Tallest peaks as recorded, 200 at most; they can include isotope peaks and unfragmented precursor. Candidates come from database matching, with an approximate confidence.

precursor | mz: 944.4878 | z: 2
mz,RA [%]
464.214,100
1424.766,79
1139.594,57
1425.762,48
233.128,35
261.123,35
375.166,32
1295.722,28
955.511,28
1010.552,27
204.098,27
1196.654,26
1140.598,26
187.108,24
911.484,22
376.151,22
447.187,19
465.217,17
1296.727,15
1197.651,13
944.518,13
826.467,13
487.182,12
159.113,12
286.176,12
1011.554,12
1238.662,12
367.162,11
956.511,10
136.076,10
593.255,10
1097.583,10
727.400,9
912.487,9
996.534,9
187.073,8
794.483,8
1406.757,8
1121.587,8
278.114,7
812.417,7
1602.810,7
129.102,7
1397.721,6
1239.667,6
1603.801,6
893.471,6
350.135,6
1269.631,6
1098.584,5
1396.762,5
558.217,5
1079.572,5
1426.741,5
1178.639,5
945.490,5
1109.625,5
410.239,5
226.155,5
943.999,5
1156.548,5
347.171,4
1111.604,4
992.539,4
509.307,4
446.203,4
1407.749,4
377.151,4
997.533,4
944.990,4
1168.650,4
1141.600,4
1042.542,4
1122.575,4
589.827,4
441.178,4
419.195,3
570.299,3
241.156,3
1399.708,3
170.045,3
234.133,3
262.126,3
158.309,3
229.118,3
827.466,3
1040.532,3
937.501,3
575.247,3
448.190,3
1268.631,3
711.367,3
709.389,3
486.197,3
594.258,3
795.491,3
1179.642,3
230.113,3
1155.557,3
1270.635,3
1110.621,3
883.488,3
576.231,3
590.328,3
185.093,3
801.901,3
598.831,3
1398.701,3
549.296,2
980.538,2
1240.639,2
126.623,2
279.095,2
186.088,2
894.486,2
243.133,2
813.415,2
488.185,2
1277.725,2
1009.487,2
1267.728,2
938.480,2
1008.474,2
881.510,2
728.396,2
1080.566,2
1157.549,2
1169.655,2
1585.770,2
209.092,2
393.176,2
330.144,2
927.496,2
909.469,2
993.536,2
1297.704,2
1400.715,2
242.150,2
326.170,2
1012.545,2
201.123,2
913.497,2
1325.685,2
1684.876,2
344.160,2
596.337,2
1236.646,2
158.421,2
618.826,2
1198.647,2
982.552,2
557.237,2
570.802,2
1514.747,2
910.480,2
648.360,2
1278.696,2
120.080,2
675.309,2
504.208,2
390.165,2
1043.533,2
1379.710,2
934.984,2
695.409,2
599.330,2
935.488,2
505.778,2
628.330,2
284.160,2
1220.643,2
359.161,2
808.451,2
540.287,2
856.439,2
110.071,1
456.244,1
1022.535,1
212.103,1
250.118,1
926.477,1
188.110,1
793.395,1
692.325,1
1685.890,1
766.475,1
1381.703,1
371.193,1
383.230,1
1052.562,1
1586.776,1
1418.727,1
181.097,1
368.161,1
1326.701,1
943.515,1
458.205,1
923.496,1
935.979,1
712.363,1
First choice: SVVPSPKVSDTVVEPYNA (99%)
Mods: none
Theoretical neutral mass: 1886.9626 Da
Precursor error: -0.8 ppm
Explained intensity: 58%
Peak assignments:
- 136.076: immonium Y
- 159.113: a2
- 185.093: int. PS
- 186.088: y2-H2O
- 187.073: y2-NH3
- 187.108: b2
- 188.110: b2+i
- 201.123: int. TV
- 204.098: y2
- 226.155: int. PK
- 229.118: int. VE
- 233.128: int. PY-CO
- 234.133: int. PY-CO+i
- 250.118: int. YN-CO
- 261.123: int. PY
- 262.126: int. PY+i
- 278.114: int. YN
- 284.160: int. VPS
- 286.176: b3
- 326.170: int. VEP
- 350.135: y3-NH3
- 367.162: y3
- 375.166: int. PYN
- 383.230: b4
- 390.165: int. EPY
- 410.239: int. PSPK
- 446.203: y4-H2O
- 447.187: y4-NH3
- 448.190: y4-NH3+i
- 464.214: y4
- 465.217: y4+i
- 504.208: int. EPYN
- 509.307: int. PSPKV
- 540.287: b11-H2O²⁺
- 549.296: b11²⁺
- 575.247: y5-H2O
- 576.231: y5-NH3
- 589.827: b12-H2O²⁺
- 590.328: b12-H2O²⁺+i
- 593.255: y5
- 594.258: y5+i
- 596.337: int. PSPKVS
- 598.831: b12²⁺
- 599.330: b12²⁺+i
- 628.330: int. PKVSDT
- 648.360: b13²⁺
- 692.325: y6
- 695.409: b7
- 793.395: y15-NH3²⁺
- 794.483: b8
- 795.491: b8+i
- 801.901: y15²⁺
- 881.510: b9
- 996.534: b10
- 997.533: b10+i
- 1079.572: b11-H2O
- 1080.566: b11-H2O+i
- 1097.583: b11
- 1098.584: b11+i
- 1178.639: b12-H2O
- 1179.642: b12-H2O+i
- 1196.654: b12
- 1197.651: b12+i
- 1198.647: b12+2i
- 1267.728: a13
- 1278.696: b13-NH3
- 1295.722: b13
- 1296.727: b13+i
- 1396.762: a14
- 1406.757: b14-H2O
- 1407.749: b14-H2O+i
- 1418.727: y13
- 1424.766: b14
- 1425.762: b14+i
- 1585.770: y15-NH3
- 1586.776: y15-NH3+i
- 1602.810: y15
- 1603.801: y15+i
- 1684.876: b16
- 1685.890: b16+i

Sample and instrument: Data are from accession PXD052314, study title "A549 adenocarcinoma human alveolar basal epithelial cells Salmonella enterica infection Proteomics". Species listed for the study: Escherichia coli and Homo sapiens. Conditions of this sample: strain: A549; material: cells. Protease: none. Acquired on Orbitrap Exploris 480 with HCD.